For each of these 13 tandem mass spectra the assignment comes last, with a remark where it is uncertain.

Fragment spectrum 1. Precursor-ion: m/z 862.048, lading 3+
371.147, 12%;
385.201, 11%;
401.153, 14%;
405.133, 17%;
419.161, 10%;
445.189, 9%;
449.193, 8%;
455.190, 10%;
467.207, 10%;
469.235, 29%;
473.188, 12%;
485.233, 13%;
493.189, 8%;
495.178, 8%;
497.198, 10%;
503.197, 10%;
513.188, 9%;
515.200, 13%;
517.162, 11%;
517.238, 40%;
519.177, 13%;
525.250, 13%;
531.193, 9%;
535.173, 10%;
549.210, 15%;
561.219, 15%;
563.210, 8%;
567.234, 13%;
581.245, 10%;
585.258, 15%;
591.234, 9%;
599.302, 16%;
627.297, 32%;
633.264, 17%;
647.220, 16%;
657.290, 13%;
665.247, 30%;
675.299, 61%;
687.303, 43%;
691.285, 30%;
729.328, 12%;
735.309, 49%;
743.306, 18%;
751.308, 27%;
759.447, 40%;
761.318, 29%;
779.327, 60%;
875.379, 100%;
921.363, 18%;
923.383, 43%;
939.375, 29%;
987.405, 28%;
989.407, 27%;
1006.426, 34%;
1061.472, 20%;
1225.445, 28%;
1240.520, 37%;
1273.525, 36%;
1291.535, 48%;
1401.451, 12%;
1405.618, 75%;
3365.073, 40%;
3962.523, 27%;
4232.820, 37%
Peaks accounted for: no assignments
Ranking: not identified

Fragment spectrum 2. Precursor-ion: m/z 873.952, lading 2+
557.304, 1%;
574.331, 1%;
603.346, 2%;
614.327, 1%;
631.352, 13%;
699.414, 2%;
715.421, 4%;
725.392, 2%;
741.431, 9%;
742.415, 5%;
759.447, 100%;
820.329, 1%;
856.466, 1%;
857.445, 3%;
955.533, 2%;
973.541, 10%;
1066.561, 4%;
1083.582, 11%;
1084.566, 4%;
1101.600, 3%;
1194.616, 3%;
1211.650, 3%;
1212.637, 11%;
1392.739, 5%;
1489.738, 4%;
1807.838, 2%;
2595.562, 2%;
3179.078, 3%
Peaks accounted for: no assignments
Ranking: unidentified

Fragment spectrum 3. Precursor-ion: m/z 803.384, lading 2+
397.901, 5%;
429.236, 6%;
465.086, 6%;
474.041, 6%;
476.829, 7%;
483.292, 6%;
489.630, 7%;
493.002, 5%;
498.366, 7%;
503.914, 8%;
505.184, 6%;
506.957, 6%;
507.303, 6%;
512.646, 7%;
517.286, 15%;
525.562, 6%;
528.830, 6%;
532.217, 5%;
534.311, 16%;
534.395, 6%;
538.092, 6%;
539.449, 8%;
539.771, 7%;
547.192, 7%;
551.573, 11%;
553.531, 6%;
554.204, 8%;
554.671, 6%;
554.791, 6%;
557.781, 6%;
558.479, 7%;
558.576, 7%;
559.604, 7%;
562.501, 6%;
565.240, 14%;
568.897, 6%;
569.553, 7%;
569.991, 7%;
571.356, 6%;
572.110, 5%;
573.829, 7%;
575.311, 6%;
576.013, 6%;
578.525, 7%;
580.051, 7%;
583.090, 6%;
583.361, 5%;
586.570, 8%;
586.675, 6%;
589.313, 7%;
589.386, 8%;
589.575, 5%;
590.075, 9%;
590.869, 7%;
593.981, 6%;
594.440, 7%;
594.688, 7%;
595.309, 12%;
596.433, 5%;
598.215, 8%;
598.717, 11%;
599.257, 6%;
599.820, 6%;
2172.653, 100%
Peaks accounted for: no assignments
Ranking: unidentified

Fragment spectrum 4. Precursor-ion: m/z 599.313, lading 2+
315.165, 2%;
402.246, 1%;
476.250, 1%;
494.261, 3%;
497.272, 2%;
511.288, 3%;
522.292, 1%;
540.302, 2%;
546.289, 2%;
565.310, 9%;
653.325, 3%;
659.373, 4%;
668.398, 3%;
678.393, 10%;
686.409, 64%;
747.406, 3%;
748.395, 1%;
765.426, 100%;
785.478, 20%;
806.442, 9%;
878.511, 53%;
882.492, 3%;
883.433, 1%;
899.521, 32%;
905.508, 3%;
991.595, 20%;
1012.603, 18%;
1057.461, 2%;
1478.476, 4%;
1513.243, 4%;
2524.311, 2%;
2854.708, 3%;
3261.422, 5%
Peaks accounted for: 546.289 y5 | 659.373 y6 | 806.442 y7 | 905.508 y8 | 315.165 y3-H2O
Ranking:
#1 EYVFLNVDAK (90%)
PTMs: none; Formula: C56H84N12O17; Monoisotopic mass: 1196.6077 Da; Cleavages seen: 4 of 9; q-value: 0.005; Protein's organism: Clostridioides difficile

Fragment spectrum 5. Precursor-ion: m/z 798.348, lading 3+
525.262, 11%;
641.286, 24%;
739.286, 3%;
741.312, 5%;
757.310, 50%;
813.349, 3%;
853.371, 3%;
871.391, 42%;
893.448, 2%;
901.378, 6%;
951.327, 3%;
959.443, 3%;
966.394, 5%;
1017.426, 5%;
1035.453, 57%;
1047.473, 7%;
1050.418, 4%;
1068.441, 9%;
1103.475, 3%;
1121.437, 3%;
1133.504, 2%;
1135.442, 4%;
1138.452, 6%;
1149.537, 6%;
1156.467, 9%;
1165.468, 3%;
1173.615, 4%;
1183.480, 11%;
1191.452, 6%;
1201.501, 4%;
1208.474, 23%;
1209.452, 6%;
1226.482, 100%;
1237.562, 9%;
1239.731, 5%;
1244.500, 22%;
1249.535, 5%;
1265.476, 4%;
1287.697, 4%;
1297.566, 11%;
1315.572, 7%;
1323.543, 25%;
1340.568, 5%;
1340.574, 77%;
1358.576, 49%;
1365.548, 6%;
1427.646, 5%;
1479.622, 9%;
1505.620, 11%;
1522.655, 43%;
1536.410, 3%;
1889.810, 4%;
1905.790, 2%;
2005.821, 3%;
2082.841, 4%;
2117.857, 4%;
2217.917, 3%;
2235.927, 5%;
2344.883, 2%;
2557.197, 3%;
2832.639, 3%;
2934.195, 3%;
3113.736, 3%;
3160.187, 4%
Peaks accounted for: no assignments
Ranking: unknown

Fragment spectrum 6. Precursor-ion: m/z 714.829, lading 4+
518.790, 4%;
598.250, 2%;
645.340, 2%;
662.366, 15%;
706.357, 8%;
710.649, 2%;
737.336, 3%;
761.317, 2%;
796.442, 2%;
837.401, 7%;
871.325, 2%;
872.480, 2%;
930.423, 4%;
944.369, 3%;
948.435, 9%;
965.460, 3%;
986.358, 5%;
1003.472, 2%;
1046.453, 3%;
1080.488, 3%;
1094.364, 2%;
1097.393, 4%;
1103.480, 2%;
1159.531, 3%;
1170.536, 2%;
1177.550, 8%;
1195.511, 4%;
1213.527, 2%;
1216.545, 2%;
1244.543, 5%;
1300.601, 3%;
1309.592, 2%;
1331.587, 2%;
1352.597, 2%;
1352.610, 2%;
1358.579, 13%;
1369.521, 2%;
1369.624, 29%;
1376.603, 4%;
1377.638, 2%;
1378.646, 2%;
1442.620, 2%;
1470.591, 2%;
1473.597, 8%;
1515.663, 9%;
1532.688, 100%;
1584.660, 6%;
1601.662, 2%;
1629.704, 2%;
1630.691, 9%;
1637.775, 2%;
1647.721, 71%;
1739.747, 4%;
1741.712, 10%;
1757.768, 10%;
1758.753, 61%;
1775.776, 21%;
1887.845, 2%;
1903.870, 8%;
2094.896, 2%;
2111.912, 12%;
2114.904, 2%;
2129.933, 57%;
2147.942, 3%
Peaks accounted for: no assignments
Ranking: no confident match

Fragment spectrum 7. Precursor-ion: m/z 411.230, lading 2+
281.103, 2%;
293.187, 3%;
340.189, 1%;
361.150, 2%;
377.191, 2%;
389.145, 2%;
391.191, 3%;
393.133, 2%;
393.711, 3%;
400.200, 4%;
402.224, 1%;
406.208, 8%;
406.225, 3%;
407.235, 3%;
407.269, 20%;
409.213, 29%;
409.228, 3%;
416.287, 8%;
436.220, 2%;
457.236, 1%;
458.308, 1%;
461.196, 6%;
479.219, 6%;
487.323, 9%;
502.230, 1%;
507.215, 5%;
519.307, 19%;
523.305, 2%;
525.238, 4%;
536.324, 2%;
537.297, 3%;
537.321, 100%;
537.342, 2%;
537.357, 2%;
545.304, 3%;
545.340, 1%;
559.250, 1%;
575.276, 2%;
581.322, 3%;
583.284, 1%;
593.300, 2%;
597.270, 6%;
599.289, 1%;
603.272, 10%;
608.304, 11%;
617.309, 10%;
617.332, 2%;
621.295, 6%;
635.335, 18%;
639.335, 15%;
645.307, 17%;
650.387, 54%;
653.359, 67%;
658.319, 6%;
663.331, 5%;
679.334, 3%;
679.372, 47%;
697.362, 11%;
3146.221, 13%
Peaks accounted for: 416.287 y4 | 487.323 y5 | 650.387 y6 | 389.145 b4-NH3 | 502.230 b5-NH3 | 559.250 b6-NH3 | 658.319 b7-NH3 | 402.224 prec-H2O++
Ranking:
#1 GNYALGVK (75%)
#2 something else (25%)

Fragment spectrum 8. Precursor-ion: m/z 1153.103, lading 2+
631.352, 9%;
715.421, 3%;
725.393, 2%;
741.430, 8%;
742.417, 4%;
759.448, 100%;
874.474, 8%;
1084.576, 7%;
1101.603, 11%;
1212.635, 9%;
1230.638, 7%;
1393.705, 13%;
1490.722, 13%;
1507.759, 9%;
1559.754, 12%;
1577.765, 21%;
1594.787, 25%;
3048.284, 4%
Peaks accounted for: no assignments
Ranking: no confident match

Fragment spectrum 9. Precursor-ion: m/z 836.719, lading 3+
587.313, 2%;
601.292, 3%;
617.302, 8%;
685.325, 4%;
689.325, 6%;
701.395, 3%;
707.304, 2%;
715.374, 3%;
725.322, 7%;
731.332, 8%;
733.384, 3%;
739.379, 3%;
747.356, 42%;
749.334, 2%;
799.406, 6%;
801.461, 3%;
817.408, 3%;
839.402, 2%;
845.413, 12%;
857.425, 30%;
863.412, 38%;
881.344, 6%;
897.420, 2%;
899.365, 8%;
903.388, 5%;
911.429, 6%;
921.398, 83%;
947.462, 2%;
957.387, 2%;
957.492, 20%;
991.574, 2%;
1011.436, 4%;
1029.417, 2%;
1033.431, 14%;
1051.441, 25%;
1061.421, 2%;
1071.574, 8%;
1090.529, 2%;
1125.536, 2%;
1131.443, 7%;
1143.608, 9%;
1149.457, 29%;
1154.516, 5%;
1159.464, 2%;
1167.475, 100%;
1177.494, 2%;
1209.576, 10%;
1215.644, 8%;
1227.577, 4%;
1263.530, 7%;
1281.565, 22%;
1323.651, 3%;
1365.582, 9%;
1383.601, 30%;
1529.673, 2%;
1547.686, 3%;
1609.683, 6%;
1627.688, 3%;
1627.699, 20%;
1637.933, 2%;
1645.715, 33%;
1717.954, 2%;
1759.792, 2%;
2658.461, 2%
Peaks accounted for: no assignments
Ranking: not identified

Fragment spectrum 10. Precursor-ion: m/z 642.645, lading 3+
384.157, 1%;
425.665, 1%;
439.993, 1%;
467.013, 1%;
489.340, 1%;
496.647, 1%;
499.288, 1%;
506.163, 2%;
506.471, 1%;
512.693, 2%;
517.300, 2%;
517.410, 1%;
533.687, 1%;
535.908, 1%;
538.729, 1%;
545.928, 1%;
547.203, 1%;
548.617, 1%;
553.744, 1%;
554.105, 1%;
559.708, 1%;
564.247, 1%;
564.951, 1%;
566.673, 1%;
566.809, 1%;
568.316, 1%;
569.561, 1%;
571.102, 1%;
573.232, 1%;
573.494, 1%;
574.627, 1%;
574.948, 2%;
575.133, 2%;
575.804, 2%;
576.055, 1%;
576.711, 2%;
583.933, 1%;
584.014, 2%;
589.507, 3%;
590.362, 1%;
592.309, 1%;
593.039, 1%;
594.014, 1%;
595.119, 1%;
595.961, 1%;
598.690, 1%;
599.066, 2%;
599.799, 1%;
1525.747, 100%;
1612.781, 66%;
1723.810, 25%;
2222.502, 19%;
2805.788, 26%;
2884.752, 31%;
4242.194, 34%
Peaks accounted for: 517.300 y4 | 575.804 y10++ | 1525.747 y13 | 1612.781 y14 | 499.288 y4-H2O | 1723.810 y15-NH3 | 384.157 b4-NH3
Ranking:
#1 ANQSPYDSSETTKEQIK (50%)
#2 something else (50%)

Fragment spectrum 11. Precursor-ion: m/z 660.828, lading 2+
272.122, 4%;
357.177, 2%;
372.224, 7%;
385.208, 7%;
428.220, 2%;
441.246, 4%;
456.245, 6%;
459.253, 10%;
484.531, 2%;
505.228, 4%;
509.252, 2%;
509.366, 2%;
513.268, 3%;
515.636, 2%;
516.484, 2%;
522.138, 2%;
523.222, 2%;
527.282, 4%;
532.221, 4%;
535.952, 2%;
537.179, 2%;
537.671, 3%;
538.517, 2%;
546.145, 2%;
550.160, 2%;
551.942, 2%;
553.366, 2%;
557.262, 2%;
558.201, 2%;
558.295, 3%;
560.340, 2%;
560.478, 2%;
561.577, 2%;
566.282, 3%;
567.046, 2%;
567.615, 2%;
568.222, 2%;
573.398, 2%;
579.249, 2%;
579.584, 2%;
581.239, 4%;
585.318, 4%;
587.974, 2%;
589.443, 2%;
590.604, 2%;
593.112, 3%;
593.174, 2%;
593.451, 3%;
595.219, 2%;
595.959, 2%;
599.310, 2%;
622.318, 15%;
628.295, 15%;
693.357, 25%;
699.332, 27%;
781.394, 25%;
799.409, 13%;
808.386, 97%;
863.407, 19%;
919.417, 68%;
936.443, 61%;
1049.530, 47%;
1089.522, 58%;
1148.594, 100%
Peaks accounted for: no assignments
Ranking: no peptide assigned

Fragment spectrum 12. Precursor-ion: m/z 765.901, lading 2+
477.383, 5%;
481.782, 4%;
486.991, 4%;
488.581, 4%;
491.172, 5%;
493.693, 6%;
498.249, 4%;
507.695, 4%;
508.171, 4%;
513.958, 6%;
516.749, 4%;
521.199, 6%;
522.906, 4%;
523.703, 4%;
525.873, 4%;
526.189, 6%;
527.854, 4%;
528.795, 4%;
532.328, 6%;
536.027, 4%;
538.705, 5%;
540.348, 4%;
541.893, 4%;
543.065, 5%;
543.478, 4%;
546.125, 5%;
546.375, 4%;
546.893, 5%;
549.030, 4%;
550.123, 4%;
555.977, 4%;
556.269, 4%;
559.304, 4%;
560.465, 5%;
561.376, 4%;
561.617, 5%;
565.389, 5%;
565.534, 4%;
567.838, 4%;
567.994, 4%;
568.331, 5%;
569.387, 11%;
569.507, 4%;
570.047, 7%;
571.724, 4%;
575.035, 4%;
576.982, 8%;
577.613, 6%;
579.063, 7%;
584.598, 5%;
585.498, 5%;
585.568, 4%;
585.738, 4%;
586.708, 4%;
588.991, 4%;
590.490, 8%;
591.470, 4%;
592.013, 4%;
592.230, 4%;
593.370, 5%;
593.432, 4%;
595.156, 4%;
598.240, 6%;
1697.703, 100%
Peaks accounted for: no assignments
Ranking: unknown

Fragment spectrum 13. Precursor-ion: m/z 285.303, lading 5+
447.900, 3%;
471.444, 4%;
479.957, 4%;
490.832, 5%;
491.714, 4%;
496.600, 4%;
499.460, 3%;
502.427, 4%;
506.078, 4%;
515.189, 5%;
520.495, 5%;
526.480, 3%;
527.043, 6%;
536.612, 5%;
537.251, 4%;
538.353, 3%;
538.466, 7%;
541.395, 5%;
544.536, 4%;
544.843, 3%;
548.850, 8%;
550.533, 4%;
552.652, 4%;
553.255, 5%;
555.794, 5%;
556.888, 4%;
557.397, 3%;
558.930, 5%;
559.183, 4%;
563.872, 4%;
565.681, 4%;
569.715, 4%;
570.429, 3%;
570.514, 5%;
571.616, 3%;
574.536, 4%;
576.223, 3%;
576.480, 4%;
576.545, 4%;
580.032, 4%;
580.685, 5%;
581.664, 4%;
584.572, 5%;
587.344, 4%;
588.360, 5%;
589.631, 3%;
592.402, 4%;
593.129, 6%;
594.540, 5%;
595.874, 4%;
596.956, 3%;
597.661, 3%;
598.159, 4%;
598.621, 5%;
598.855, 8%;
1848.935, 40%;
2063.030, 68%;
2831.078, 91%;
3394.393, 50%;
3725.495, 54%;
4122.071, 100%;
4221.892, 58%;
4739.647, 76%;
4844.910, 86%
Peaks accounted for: no assignments
Ranking: unidentified

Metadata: Organism(s): Clostridioides difficile 630. The peptides result from digestion with trypsin.